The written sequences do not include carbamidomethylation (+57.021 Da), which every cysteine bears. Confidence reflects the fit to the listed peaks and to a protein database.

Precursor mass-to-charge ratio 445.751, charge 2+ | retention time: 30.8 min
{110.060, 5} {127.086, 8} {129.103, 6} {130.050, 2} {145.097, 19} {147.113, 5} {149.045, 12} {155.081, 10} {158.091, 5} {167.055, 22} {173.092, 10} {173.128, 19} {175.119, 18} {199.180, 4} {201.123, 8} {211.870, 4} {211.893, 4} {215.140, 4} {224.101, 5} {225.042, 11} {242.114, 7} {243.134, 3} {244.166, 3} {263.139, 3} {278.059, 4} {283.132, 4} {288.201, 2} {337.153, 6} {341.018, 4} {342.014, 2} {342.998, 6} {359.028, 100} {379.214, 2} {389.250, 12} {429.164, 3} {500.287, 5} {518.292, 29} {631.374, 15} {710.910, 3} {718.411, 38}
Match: ATSLETLR
Est. probability: 0.99
Alternative assignments: none close
Mods: none; Monoisotopic mass: 889.4869 Da; Bonds covered: 6 of 7; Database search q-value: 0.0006; Source protein: Hydrogen peroxide-inducible genes activator (oxyR, P0ACQ6); Location: 221-228
Peak labels:
{110.060, 5}[unassigned] {127.086, 8}[unassigned] {129.103, 6}[unassigned] {130.050, 2}[unassigned] {145.097, 19}[a2] {147.113, 5}[unassigned] {149.045, 12}[unassigned] {155.081, 10}[b2-H2O] {158.091, 5}[y1-NH3] {167.055, 22}[unassigned] {173.092, 10}[b2] {173.128, 19}[unassigned] {175.119, 18}[y1] {199.180, 4}[unassigned] {201.123, 8}[unassigned] {211.870, 4}[unassigned] {211.893, 4}[unassigned] {215.140, 4}[unassigned] {224.101, 5}[unassigned] {225.042, 11}[unassigned] {242.114, 7}[b3-H2O] {243.134, 3}[unassigned] {244.166, 3}[unassigned] {263.139, 3}[unassigned] {278.059, 4}[unassigned] {283.132, 4}[unassigned] {288.201, 2}[y2] {337.153, 6}[unassigned] {341.018, 4}[unassigned] {342.014, 2}[unassigned] {342.998, 6}[unassigned] {359.028, 100}[unassigned] {379.214, 2}[unassigned] {389.250, 12}[y3] {429.164, 3}[unassigned] {500.287, 5}[y4-H2O] {518.292, 29}[y4] {631.374, 15}[y5] {710.910, 3}[unassigned] {718.411, 38}[y6]

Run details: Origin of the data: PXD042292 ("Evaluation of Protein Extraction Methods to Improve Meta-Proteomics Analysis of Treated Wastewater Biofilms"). The study compares protein extraction methods for metaproteomics of reclaimed water biofilms. Six methods (B-PER, RIPA, PreOmics, SDS, AllPrep, Urea) were tested on a mixed culture of four bacteria, and the best four were then applied to non-chlorinated and chlorinated treated wastewater effluent biofilms. The enzyme used for digestion was trypsin. Spectra from Q Exactive HF.